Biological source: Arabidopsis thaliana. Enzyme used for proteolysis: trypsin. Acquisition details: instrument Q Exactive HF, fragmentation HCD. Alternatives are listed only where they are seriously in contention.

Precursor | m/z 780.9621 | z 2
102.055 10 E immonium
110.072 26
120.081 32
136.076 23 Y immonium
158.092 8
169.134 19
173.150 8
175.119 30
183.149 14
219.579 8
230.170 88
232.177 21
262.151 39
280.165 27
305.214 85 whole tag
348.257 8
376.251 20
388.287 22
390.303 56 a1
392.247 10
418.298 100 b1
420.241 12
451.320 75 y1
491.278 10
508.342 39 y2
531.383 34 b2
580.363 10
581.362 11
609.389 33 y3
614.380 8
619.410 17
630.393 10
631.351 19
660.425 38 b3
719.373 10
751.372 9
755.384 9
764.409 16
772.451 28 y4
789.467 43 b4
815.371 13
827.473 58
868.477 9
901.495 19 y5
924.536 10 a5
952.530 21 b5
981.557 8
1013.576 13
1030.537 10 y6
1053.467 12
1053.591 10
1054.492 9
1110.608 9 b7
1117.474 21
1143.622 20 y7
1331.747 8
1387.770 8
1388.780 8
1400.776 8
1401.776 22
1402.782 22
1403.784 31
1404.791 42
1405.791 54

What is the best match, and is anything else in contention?
[+304.2071]-ILEEYTGK[+304.2071], 99%

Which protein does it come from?
5-oxoprolinase 1 (OXP1, Q9FIZ7), residues 56 to 63 (shared; other genes: 4).